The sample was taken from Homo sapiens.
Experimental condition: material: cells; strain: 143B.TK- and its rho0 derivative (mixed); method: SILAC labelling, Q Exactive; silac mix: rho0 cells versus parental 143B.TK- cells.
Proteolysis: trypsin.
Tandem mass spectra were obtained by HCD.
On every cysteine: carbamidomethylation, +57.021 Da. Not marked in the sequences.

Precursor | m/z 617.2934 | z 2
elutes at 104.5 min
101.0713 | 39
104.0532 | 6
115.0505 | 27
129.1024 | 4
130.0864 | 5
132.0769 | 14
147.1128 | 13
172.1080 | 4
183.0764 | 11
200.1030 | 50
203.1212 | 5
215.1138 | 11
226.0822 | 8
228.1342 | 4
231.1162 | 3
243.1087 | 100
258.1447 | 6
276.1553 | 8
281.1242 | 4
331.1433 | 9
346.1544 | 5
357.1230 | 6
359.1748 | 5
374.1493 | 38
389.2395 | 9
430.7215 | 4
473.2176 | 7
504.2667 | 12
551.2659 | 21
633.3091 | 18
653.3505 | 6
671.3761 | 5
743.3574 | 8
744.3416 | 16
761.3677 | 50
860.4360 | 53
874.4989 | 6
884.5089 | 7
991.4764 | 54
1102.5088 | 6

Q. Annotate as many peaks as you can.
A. b2 243.1087; y8 991.4764; y7 860.4360; y6 761.3677; Imm-Q 101.0713; b3 374.1493; b1 115.0505; y9-H2O++ 551.2659; y5 633.3091; y6-NH3 744.3416; y1 147.1128; y4 504.2667; a2 215.1138; y3 389.2395; b2-NH3 226.0822; y2 276.1553; y6-H2O 743.3574; b4 473.2176; y9-NH3 1102.5088; Imm-M 104.0532; b3-NH3 357.1230; y2-H2O 258.1447; internal-QMV 359.1748; internal-MV-CO 203.1212; a3 346.1544; y1-NH3 130.0864; y1-H2O 129.1024; y7++ 430.7215; internal-VQ 228.1342; internal-MV 231.1162

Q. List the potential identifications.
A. {"[+43.0058]-AQMVQEDLEK": 0.99}

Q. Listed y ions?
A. y1, y2, y3, y4, y5, y6, y7 and y8.

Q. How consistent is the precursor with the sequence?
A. Taking 617.2926 as the calculated m/z, the error equals +1.3 ppm.